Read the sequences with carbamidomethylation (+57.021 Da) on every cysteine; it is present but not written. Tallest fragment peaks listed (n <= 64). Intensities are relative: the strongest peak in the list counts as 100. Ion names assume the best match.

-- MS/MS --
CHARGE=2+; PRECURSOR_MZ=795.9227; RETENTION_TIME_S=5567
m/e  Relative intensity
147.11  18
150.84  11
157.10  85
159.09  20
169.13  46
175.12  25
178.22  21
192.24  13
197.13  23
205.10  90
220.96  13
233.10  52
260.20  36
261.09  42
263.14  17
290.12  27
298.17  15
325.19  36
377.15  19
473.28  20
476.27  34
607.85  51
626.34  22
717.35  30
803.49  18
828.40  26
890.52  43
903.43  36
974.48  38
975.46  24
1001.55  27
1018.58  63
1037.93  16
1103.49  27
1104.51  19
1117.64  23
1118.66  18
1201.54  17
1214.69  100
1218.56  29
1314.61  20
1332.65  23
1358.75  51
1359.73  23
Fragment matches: 147.11: y1 +K, 260.20: y2 +L, 476.27: y4 +SE, 803.49: y7 +TLI, 890.52: y8 +S, 1018.58: y9 +Q, 1117.64: y10 +V, 1214.69: y11 +P, 607.85: y11++, 1358.75: y13 +GS, 233.10: b2 +TM, 290.12: b3 +G, 377.15: b4 +S, 1001.55: y9-NH3, 1314.61: b13-NH3, 205.10: a2, 169.13: internal PV-CO, 197.13: internal PV, 325.19: internal PVQ
Putative IDs:
#1 TMGSPVQSTLISELK - 0.99
Modifications: none; Theoretical neutral mass: 1589.8335 Da; Mass error: -1.6 ppm; Backbone bonds with an ion: 10 of 14; Source protein: Cadherin-related family member 1 (CDHR1, Q96JP9); Organism: Homo sapiens; Measured neutral mass: 1589.831 Da; Residues whose order the peaks leave open: T1-M2, T9-I11, S12-E13

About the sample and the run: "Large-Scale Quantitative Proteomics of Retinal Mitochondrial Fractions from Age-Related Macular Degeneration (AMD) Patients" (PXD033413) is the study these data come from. Sample: Homo sapiens. The sample: material: retinal pigment epithelium, organelle-enriched fraction; clinical group: early AMD (Minnesota Grading System stage 2). Peptides were produced with trypsin as the protease. Analysis was carried out on Orbitrap Fusion Lumos.